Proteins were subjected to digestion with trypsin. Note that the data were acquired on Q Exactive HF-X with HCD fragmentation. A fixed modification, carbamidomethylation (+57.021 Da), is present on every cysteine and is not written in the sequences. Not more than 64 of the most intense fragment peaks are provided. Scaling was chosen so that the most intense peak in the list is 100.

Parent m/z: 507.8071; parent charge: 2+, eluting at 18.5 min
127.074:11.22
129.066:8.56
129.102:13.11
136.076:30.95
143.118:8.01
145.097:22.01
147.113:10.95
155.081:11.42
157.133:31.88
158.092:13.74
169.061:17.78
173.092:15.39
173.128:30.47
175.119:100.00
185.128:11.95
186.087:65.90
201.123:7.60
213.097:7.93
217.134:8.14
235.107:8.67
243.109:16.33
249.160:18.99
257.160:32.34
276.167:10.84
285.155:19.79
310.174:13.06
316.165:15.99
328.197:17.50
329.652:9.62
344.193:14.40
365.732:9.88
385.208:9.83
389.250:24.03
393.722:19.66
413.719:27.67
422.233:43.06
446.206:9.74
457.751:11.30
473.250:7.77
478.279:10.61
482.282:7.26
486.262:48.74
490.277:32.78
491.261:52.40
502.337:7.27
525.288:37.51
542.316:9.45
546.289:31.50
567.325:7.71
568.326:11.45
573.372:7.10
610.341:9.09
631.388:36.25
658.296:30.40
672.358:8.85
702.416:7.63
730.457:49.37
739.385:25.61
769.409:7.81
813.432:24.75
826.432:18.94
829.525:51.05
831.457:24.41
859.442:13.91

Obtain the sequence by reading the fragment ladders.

With a charge of 2+, the precursor at m/z 507.8071 amounts to 1013.600 Da as a neutral molecule.

y-ion series, C-terminus onward, starting at 19.018 (water plus a proton):
y1 175.119: +156.101 = R
y2 276.167: +101.048 = T
y3 389.250: +113.083 = L/I
y? 631.388: +242.138 = maybe E + L/I, or K + N; order not shown
y? 730.457: +99.069 = V
y? 829.525: +99.068 = V
Going from the last y ion to the whole peptide (MH+): 185.08 = maybe A + N, or G + Q; order not shown

From a start of one proton (1.007), the b ions read from the N-terminal end:
b2 186.087: +185.080 = maybe A + N, or G + Q; order not shown
b3 285.155: +99.068 = V

Partial sequence: {185.080}VV{242.138}LTR. L = Leu or Ile.

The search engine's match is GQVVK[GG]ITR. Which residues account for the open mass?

GQ weighs 185.080, for the gap of 185.080.
K[GG] weighs 242.138, for the gap of 242.138.
Calculated mass 1013.598 Da; observed 1013.600 Da.

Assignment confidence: almost certain
Annotated peaks: {"y1": 175.119, "b2": 186.087, "y6": 829.525, "y5": 730.457, "y4": 631.388, "a3": 257.160, "y3": 389.250, "b3": 285.155, "b2-NH3": 169.061, "a2": 158.092, "y2": 276.167, "y5 2+": 365.732}